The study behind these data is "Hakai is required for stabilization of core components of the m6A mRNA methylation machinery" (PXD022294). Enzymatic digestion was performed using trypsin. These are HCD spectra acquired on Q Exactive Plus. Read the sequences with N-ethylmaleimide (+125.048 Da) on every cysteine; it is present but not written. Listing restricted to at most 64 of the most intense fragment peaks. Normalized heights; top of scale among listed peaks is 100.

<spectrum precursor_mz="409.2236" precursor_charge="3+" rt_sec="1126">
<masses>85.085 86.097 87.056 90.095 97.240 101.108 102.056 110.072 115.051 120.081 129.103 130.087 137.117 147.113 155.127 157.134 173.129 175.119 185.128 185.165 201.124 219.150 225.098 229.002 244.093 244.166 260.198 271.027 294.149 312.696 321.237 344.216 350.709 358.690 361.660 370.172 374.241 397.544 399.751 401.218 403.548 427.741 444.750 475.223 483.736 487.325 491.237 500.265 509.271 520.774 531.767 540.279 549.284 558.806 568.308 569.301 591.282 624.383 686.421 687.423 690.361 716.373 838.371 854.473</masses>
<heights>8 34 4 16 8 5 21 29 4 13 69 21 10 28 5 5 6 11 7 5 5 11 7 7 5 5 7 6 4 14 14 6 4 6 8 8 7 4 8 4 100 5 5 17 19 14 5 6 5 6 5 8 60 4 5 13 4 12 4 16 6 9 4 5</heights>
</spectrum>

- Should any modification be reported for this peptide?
  No.

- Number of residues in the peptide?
  Length: 11 residues.

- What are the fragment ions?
  y1 = 147.113, y2 = 260.198, y3 = 374.241, y4 = 487.325, y4(2+) = 244.166, y5 = 624.383, y5(2+) = 312.696, y7 = 854.473, y7(2+) = 427.741, y9(2+) = 520.774, y10(2+) = 549.284, b7(2+) = 370.172, b9(2+) = 483.736, b10(2+) = 540.279, y1-H2O = 129.103, y1-NH3 = 130.087, b7-NH3(2+) = 361.660, b9-NH3(2+) = 475.223, b10-NH3(2+) = 531.767, a1 = 101.108, parent-NH3(3+) = 403.548, int(GG) = 115.051, int(GGE) = 244.093, imm L/I = 86.097, imm N = 87.056, imm E = 102.056, imm H = 110.072

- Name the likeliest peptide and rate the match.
  KGGETEHINLK
Est. probability: 0.99

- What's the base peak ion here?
  The signal at m/z 403.548 corresponds to parent-NH3(3+), namely the whole peptide after loss of ammonia.

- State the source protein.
  Small ubiquitin-related modifier (Sumo, O97102), residues 6 to 16.

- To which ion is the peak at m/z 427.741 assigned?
  The ion y7(2+) gives the peak at m/z 427.741; it corresponds to the last 7 residues (TEHINLK), charge 2+.